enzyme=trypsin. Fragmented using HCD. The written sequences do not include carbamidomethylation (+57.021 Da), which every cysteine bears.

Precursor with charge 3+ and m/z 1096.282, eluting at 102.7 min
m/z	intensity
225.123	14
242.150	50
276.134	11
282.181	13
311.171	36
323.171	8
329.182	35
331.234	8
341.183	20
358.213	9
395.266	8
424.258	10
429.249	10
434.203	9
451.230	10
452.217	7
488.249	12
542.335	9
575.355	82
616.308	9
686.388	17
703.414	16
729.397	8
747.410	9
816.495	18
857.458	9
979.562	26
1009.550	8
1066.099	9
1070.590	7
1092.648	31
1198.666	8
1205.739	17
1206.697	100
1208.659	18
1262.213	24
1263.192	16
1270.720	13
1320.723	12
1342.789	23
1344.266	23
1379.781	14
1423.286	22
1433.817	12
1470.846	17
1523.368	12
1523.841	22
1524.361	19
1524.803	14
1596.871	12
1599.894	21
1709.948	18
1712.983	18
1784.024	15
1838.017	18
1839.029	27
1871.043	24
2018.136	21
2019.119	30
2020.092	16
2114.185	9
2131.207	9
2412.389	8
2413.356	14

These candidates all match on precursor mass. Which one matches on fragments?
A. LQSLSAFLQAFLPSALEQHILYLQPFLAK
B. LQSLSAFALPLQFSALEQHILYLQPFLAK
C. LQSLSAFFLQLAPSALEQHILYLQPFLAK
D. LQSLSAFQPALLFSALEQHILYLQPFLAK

(D)
Compare the matched b and y ions: 21 for A, 23 for B, 21 for C and 27 for D.

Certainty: almost certain, 99%
Assigned peaks:
225.12,b2-17
242.15,b2
276.13,internal FQ
282.18,internal PAL
311.17,b3-18
329.18,b3
331.23,y3
358.21,internal PFL
395.27,internal PALL
424.26,b4-18
429.25,internal PFLA
434.20,internal SAFQ
542.34,internal PALLF
575.36,y5
686.39,y6-17
703.41,y6
729.40,b7-18
747.41,b7
816.50,y7
857.46,b8-18
979.56,y8
1009.55,y17^2+
1066.10,y18^2+
1092.65,y9
1205.74,y10
1206.70,y21^2+
1262.21,y22-17^2+
1270.72,y22^2+
1342.79,y11
1344.27,y23^2+
1379.78,y24^2+
1423.29,y25^2+
1470.85,y12
1523.37,y27^2+
1599.89,y13
1712.98,y14
1784.02,y15
1871.04,y16
2018.14,y17
2114.19,y18-17
2131.21,y18
2412.39,y21